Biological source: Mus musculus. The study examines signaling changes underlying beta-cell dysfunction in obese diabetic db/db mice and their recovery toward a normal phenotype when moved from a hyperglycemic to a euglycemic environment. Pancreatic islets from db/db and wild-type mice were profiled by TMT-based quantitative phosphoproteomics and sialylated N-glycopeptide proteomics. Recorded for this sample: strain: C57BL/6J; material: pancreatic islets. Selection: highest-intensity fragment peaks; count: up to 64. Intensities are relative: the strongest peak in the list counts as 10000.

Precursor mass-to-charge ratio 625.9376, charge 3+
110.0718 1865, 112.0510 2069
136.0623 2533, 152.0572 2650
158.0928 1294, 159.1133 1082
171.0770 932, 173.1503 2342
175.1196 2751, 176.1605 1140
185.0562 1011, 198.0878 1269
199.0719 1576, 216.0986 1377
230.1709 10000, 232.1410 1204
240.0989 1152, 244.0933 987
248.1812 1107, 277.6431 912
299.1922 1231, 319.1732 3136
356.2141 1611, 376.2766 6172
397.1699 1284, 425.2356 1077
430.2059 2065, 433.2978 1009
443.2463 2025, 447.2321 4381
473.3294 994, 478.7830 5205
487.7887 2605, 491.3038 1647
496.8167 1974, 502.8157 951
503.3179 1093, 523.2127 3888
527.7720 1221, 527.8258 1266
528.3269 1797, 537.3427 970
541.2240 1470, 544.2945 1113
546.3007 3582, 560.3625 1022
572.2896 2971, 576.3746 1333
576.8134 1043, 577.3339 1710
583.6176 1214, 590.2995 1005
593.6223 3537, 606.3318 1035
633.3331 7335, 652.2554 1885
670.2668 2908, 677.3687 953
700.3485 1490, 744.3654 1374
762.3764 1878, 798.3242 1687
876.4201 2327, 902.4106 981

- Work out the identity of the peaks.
  175.1196 y1 | 232.1410 y2 | 319.1732 y3 | 447.2321 y4 | 546.3007 y5 | 633.3331 y6 | 762.3764 y7 | 876.4201 y8 | 397.1699 b1 | 541.2240 b3 | 670.2668 b4 | 798.3242 b5 | 158.0928 y1-NH3 | 430.2059 y4-NH3 | 744.3654 y7-H2O | 356.2141 b2-H3PO4 | 443.2463 b3-H3PO4 | 523.2127 b3-H2O | 572.2896 b4-H3PO4 | 652.2554 b4-H2O | 700.3485 b5-H3PO4 | 902.4106 b7-H3PO4 | 198.0878 int QS-H2O | 216.0986 int QS | 244.0933 int NE | 230.1709 cleaved tag

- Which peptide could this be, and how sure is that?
  [TMT6plex]-S[Phospho]GSEQSDNESVQSGR, probability 98%

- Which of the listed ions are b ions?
  b1, b3, b4 and b5.